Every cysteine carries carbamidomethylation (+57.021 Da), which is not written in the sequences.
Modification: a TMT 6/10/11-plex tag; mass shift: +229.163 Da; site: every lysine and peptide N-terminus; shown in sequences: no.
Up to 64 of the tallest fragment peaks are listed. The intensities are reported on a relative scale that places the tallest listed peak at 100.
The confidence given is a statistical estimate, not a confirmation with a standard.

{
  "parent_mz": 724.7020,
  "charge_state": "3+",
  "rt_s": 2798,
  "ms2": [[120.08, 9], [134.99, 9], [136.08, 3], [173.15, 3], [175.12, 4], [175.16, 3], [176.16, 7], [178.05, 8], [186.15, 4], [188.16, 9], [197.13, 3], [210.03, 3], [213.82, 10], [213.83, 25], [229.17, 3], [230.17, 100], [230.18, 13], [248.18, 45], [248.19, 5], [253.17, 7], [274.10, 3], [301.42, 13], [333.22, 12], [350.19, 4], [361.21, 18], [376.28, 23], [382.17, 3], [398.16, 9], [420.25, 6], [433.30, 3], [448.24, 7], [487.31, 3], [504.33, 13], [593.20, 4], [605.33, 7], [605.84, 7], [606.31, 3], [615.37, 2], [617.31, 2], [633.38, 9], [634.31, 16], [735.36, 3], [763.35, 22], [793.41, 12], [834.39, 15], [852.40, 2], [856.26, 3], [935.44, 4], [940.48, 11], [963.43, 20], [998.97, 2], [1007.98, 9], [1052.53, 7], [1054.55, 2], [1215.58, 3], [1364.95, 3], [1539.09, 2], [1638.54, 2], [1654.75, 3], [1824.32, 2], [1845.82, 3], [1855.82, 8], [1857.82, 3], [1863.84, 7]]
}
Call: MSGEEAEIRFCEQK
How sure: 0.99
Modified residues: only the fixed ones
Theoretical neutral mass: 2171.0757 Da
Mass error: +3.9 ppm
Source protein: ATP-dependent RNA helicase A (Dhx9, O70133)
Precursor neutral mass: 2171.084 Da
Assigned peaks: {"120.08": "imm. F", "230.17": "cleaved tag", "274.10": "SGE internal", "333.22": "a(1)", "361.21": "b(1)", "376.28": "y(1)", "420.25": "a(2)", "448.24": "b(2)", "487.31": "y(2)-NH3", "504.33": "y(2)", "605.33": "y(7) 2+", "605.84": "y(7) 2+ 13C", "606.31": "a(4)", "615.37": "y(3)-H2O", "633.38": "y(3)", "634.31": "b(4)", "735.36": "a(5)", "763.35": "b(5)", "793.41": "y(4)", "834.39": "b(6)", "935.44": "a(7)", "940.48": "y(5)", "963.43": "b(7)", "1215.58": "b(9)-NH3"}

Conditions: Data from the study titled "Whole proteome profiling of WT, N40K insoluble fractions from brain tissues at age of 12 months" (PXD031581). The sample was obtained from Mus musculus. The sample: run type: fraction series; material: hippocampus; time: 12 months of age; extract: RIPA-insoluble fraction (8 M urea, 2% SDS); tmt mix: wild type and N40K transgenic; fraction: 35. The proteins had been digested by trypsin. Acquisition details: instrument Q Exactive HF, fragmentation HCD.